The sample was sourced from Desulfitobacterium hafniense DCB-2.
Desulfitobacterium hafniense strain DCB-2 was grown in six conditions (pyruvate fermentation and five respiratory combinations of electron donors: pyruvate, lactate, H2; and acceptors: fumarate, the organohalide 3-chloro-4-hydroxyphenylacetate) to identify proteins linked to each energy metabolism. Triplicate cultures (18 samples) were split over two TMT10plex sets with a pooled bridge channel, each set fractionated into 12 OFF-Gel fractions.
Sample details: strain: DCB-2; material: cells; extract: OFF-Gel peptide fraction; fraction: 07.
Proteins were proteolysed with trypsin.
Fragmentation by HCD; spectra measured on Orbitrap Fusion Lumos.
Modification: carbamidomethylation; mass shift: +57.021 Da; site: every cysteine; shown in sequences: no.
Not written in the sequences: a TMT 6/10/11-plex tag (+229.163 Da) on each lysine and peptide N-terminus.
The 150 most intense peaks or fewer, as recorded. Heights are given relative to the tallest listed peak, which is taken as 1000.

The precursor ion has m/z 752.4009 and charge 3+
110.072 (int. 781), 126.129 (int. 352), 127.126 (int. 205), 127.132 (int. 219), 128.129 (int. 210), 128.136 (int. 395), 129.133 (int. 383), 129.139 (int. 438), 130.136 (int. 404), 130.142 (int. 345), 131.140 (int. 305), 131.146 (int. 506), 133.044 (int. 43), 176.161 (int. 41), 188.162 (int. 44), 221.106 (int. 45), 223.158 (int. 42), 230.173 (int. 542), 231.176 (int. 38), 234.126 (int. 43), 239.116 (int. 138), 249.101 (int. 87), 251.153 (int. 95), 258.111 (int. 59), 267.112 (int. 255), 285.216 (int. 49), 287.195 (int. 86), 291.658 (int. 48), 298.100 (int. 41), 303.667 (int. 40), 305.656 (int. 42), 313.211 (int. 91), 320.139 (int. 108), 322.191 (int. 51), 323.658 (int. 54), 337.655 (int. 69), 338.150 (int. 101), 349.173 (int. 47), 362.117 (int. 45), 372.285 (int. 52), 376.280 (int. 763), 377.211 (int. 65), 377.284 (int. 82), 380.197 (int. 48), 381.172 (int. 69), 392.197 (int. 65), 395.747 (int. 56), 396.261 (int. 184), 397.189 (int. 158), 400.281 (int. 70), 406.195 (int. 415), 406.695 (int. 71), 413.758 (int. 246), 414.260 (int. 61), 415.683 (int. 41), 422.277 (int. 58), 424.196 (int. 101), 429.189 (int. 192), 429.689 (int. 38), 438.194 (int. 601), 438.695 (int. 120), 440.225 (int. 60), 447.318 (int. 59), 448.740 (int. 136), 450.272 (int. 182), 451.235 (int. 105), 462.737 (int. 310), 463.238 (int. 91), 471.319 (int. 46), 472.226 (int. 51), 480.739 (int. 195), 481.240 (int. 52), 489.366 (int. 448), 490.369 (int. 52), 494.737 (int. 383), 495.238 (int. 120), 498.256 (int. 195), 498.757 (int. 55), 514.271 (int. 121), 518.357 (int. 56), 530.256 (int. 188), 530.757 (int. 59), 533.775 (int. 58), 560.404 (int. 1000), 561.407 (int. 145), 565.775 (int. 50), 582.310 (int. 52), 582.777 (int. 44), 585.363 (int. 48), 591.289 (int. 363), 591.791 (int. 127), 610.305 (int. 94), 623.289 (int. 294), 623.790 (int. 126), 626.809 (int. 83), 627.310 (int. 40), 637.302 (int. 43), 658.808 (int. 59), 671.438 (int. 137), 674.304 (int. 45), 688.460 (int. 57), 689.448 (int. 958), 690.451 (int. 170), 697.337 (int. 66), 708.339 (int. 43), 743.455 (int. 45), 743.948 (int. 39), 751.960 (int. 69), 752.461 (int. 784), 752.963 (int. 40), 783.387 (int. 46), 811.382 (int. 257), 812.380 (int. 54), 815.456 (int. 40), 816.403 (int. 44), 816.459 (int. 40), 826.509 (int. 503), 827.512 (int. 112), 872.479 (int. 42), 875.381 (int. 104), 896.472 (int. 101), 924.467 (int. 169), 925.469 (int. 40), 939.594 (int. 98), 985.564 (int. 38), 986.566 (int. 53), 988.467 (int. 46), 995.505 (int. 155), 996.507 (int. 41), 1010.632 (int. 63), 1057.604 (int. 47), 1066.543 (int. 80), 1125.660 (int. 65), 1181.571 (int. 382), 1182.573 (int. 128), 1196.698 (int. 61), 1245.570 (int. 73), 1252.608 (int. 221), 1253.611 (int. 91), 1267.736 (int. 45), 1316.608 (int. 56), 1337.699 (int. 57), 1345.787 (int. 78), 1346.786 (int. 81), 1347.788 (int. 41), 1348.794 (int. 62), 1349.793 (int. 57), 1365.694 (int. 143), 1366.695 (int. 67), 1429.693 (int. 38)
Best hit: M[Oxidation]HCSNLAADALHEAIK, 99%
PTMs: oxidation on M1
Precursor error: +9.1 ppm
Matched intensity: 73%
Cleavages seen: 15 of 15
Protein: FeS cluster assembly scaffold protein NifU (Dhaf_3580, B8FQR0)
Residues: 100-115
Organism: Desulfitobacterium hafniense
Observed mass: 2254.181 Da
Fragment ions:
m/z 110.072: imm H
m/z 126.129: reporter ion
m/z 127.126: reporter ion
m/z 127.132: reporter ion
m/z 128.129: reporter ion
m/z 128.136: reporter ion
m/z 129.133: reporter ion
m/z 129.139: reporter ion
m/z 130.136: reporter ion
m/z 130.142: reporter ion
m/z 131.140: reporter ion
m/z 131.146: reporter ion
m/z 133.044: imm C(cam)
m/z 223.158: LH-CO internal
m/z 230.173: intact tag
m/z 231.176: intact tag 13C
m/z 239.116: HE-CO internal
m/z 249.101: HE-H2O internal
m/z 251.153: LH internal
m/z 258.111: AAD internal
m/z 267.112: HE internal
m/z 298.100: HC internal
m/z 320.139: HEA-H2O internal
m/z 322.191: ALH internal
m/z 337.655: b3++
m/z 338.150: HEA internal
m/z 362.117: CSN internal
m/z 376.280: y1
m/z 377.211: b1
m/z 377.284: y1 13C
m/z 380.197: LHE internal
m/z 381.172: b4++
m/z 413.758: y5++
m/z 414.260: y5++ 13C
m/z 429.189: b5-H2O++
m/z 429.689: b5-H2O++ 13C
m/z 438.194: b5++
m/z 438.695: b5++ 13C
m/z 450.272: b2-CH4SO
m/z 451.235: ALHE internal
m/z 489.366: y2
m/z 490.369: y2 13C
m/z 494.737: b6++
m/z 495.238: b6++ 13C
m/z 514.271: b2
m/z 530.256: b7++
m/z 530.757: b7++ 13C
m/z 560.404: y3
m/z 561.407: y3 13C
m/z 565.775: b8++
m/z 610.305: b3-CH4SO
m/z 623.289: b9++
m/z 623.790: b9++ 13C
m/z 658.808: b10++
m/z 671.438: y4-H2O
m/z 674.304: b3
m/z 689.448: y4
m/z 690.451: y4 13C
m/z 697.337: b4-CH4SO
m/z 811.382: b5-CH4SO
m/z 812.380: b5-CH4SO 13C
m/z 826.509: y5
m/z 827.512: y5 13C
m/z 875.381: b5
m/z 924.467: b6-CH4SO
m/z 925.469: b6-CH4SO 13C
m/z 939.594: y6
m/z 988.467: b6
m/z 995.505: b7-CH4SO
m/z 996.507: b7-CH4SO 13C
m/z 1010.632: y7
m/z 1066.543: b8-CH4SO
m/z 1125.660: y8
m/z 1181.571: b9-CH4SO
m/z 1182.573: b9-CH4SO 13C
m/z 1196.698: y9
m/z 1245.570: b9
m/z 1252.608: b10-CH4SO
m/z 1253.611: b10-CH4SO 13C
m/z 1267.736: y10
m/z 1316.608: b10
m/z 1365.694: b11-CH4SO
m/z 1366.695: b11-CH4SO 13C
m/z 1429.693: b11
Probably mixed in: GLANTEGLAAK, charge 2, m/z 751.96; its peaks: b2 400.281, y2 447.318, b3 471.319, y3 518.357, b4 585.363, y5 688.460, b6 815.456, b7 872.479, b8 985.564